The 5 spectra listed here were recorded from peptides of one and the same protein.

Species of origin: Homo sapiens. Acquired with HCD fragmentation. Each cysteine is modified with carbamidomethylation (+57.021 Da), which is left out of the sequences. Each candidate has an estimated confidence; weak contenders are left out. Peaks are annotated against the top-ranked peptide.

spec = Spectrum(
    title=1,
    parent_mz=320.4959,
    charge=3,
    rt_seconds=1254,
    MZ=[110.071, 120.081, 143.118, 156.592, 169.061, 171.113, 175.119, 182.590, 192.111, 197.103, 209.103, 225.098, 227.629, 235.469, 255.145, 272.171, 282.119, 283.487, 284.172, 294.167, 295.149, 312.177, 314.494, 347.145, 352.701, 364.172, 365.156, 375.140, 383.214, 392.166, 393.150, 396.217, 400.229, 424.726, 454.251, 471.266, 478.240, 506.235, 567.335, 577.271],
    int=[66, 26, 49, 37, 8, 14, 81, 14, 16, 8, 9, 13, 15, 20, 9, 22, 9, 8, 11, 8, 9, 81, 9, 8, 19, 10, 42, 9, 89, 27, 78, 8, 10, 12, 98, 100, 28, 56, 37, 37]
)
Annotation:
| m/z | ion |
|---|---|
| 175.119 | y(1)+ +R |
| 312.177 | y(2)+ +H |
| 156.592 | y(2)++ |
| 383.214 | y(3)+ +A |
| 192.111 | y(3)++ |
| 454.251 | y(4)+ +A |
| 227.629 | y(4)++ |
| 567.335 | y(5)+ +L |
| 284.172 | y(5)++ |
| 352.701 | y(6)++ +H |
| 235.469 | y(6)+++ |
| 396.217 | y(7)++ +S |
| 424.726 | y(8)++ +G |
| 283.487 | y(8)+++ |
| 169.061 | b(2)+ +[-17.0265]-QG |
| 393.150 | b(4)+ +SH |
| 506.235 | b(5)+ +L |
| 577.271 | b(6)+ +A |
| 294.167 | y(2)-H2O+ |
| 295.149 | y(2)-NH3+ |
| 375.140 | b(4)-H2O+ |
| 365.156 | a(4)+ |
| 478.240 | a(5)+ |
| 314.494 | parent-H2O+++ |
| 197.103 | internal-SH-CO |
| 209.103 | internal-AH |
| 225.098 | internal-SH |
| 282.119 | internal-GSH |
| 110.071 | immonium H |
Rank 1: [-17.0265]-QGSHLAAHR
ID confidence: 0.90

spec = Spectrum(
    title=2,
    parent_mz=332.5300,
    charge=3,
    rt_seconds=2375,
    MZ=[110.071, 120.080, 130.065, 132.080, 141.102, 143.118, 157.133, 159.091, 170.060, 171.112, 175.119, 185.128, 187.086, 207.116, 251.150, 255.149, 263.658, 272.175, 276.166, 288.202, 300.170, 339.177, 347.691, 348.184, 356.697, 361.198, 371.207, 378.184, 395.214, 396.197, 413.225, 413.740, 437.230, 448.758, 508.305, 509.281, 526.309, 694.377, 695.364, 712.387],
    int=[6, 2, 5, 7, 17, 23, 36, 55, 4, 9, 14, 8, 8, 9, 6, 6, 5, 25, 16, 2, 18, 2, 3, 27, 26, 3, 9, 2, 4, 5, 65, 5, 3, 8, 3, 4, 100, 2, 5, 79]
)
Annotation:
| m/z | ion |
|---|---|
| 175.119 | y(1)+ +R |
| 276.166 | y(2)+ +T |
| 413.225 | y(3)+ +H |
| 207.116 | y(3)++ |
| 526.309 | y(4)+ +L |
| 263.658 | y(4)++ |
| 712.387 | y(5)+ +W |
| 356.697 | y(5)++ |
| 448.758 | y(7)++ +AL |
| 171.112 | b(2)+ +VA |
| 395.214 | y(3)-H2O+ |
| 396.197 | y(3)-NH3+ |
| 509.281 | y(4)-NH3+ |
| 694.377 | y(5)-H2O+ |
| 695.364 | y(5)-NH3+ |
| 347.691 | y(5)-H2O++ |
| 348.184 | y(5)-NH3++ |
| 143.118 | a(2)+ |
| 157.133 | internal-AL-CO |
| 185.128 | internal-AL |
| 251.150 | internal-LH |
| 272.175 | internal-LW-CO |
| 300.170 | internal-LW |
| 371.207 | internal-ALW |
| 437.230 | internal-WLH |
| 110.071 | immonium H |
| 159.091 | immonium W |
Rank 1: VALWLHTR
ID confidence: 0.99

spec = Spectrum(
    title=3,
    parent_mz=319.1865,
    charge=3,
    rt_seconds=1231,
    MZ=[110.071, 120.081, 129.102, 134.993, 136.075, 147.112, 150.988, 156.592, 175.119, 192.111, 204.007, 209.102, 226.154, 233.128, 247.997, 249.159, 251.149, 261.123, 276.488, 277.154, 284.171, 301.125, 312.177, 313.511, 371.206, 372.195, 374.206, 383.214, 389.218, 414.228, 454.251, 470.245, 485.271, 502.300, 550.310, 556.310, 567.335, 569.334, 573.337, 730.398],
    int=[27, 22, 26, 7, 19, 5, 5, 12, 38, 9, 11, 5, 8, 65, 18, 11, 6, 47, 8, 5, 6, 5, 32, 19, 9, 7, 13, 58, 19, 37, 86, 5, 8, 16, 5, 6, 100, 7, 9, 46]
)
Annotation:
| m/z | ion |
|---|---|
| 175.119 | y(1)+ +R |
| 312.177 | y(2)+ +H |
| 156.592 | y(2)++ |
| 383.214 | y(3)+ +A |
| 192.111 | y(3)++ |
| 454.251 | y(4)+ +A |
| 567.335 | y(5)+ +L |
| 284.171 | y(5)++ |
| 730.398 | y(6)+ +Y |
| 414.228 | y(7)++ +P |
| 276.488 | y(7)+++ |
| 226.154 | b(2)+ +KP |
| 389.218 | b(3)+ +Y |
| 502.300 | b(4)+ +L |
| 573.337 | b(5)+ +A |
| 550.310 | y(5)-NH3+ |
| 371.206 | b(3)-H2O+ |
| 372.195 | b(3)-NH3+ |
| 485.271 | b(4)-NH3+ |
| 556.310 | b(5)-NH3+ |
| 313.511 | parent-NH3+++ |
| 209.102 | internal-AH |
| 233.128 | internal-PY-CO |
| 249.159 | internal-YL-CO |
| 261.123 | internal-PY |
| 277.154 | internal-YL |
| 374.206 | internal-PYL |
| 110.071 | immonium H |
| 136.075 | immonium Y |
Rank 1: KPYLAAHR
ID confidence: 0.99

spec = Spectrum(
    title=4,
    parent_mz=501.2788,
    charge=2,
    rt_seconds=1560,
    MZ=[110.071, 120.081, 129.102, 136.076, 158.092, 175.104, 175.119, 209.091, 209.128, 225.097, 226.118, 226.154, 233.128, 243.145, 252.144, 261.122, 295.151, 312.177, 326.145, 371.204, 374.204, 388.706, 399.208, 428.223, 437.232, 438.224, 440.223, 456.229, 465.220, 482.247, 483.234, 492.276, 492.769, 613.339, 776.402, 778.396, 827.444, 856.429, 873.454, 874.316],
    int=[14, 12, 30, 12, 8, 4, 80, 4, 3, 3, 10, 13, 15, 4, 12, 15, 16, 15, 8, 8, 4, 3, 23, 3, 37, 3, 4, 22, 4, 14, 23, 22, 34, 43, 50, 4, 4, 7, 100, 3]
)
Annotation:
| m/z | ion |
|---|---|
| 175.119 | y(1)+ +R |
| 312.177 | y(2)+ +H |
| 399.208 | y(3)+ +S |
| 613.339 | y(5)+ +LT |
| 776.402 | y(6)+ +Y |
| 388.706 | y(6)++ |
| 873.454 | y(7)+ +P |
| 437.232 | y(7)++ |
| 226.154 | b(2)+ +KP |
| 827.444 | b(7)+ |
| 158.092 | y(1)-NH3+ |
| 295.151 | y(2)-NH3+ |
| 482.247 | y(4)-H2O+ |
| 483.234 | y(4)-NH3+ |
| 856.429 | y(7)-NH3+ |
| 428.223 | y(7)-H2O++ |
| 209.128 | b(2)-NH3+ |
| 371.204 | b(3)-H2O+ |
| 492.276 | parent-H2O++ |
| 492.769 | parent-NH3++ |
| 225.097 | internal-SH |
| 233.128 | internal-PY-CO |
| 261.122 | internal-PY |
| 326.145 | internal-TSH |
| 374.204 | internal-PYL |
| 110.071 | immonium H |
| 136.076 | immonium Y |
Rank 1: KPYLTSHR
ID confidence: 0.99

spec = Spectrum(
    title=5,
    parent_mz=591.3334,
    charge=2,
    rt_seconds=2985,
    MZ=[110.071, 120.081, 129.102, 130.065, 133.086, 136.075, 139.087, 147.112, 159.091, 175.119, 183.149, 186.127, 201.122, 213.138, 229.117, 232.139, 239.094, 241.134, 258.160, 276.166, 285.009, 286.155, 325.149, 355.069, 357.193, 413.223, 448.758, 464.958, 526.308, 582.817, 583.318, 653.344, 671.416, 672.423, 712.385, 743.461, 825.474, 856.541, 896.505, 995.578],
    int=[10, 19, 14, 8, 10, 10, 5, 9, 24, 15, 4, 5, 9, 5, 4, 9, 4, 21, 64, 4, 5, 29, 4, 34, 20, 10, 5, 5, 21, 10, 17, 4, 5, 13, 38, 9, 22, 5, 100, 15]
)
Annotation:
| m/z | ion |
|---|---|
| 175.119 | y(1)+ +R |
| 276.166 | y(2)+ +T |
| 413.223 | y(3)+ +H |
| 526.308 | y(4)+ +L |
| 712.385 | y(5)+ +W |
| 825.474 | y(6)+ +L |
| 896.505 | y(7)+ +A |
| 448.758 | y(7)++ |
| 995.578 | y(8)+ +V |
| 286.155 | b(2)+ +WV |
| 357.193 | b(3)+ +A |
| 258.160 | a(2)+ |
| 582.817 | parent-NH3++ |
| 110.071 | immonium H |
| 159.091 | immonium W |
Rank 1: WVALWLHTR
ID confidence: 0.99

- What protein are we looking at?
  DNA-binding protein REPIN1 (REPIN1, Q9BWE0).

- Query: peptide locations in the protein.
  WVALWLHTR (69-77), VALWLHTR (70-77), KPYLTSHR (276-283), QGSHLAAHR (442-450), KPYLAAHR (471-478).

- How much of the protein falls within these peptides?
  They cover 34 of 567 residues (6%).